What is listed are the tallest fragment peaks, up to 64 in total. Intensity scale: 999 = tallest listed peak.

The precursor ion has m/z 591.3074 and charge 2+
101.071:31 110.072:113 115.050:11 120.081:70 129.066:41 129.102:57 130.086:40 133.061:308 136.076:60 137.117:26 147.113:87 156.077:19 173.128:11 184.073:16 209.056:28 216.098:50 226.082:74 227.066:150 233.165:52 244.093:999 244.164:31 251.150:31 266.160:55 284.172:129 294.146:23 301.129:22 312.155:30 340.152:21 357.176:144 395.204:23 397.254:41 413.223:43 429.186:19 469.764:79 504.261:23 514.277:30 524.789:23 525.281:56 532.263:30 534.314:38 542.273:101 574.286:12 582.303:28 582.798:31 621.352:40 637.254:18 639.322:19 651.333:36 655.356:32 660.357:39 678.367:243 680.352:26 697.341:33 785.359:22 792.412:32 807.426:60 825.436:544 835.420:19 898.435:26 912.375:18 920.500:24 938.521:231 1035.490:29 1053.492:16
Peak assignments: 147.113 is y1+ +K, 284.172 is y2+ +H, 397.254 is y3+ +L, 534.314 is y4+ +H, 621.352 is y5+ +S, 678.367 is y6+ +G, 825.436 is y7+ +F, 413.223 is y7++, 938.521 is y8+ +I, 469.764 is y8++, 244.093 is b2+ +DQ, 357.176 is b3+ +I, 785.359 is b7+, 898.435 is b8+ +L, 1035.490 is b9+ +H, 129.102 is y1-H2O+, 130.086 is y1-NH3+, 266.160 is y2-H2O+, 660.357 is y6-H2O+, 807.426 is y7-H2O+, 524.789 is y9-H2O++, 525.281 is y9-NH3++, 226.082 is b2-H2O+, 227.066 is b2-NH3+, 340.152 is b3-NH3+, 216.098 is a2+, 582.303 is p-H2O++, 582.798 is p-NH3++, 251.150 is internal HL, 395.204 is internal GSHL, 429.186 is internal FGSH, 101.071 is imm. Q, 110.072 is imm. H, 120.081 is imm. F
Top candidate: DQIFGSHLHK
Confidence in the match: 99%
Mods: none | Calculated monoisotopic mass: 1180.5989 Da | Explained intensity: 76% | Source protein: Rho GTPase-activating protein 15 (ARHGAP15, Q53QZ3) | Location: 276-285 | Organism: Homo sapiens | Neutral mass: 1180.600 Da

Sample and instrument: The sample is from Homo sapiens. The sample: extract: whole proteome; method: triplex SILAC (light/medium/heavy), basic reversed-phase fractionation, Q Exactive; silac mix: light DMSO, medium lenalidomide 1 uM, heavy lenalidomide 10 uM; fraction: 01. Proteins were cut into peptides with trypsin. Fragmentation was done with HCD.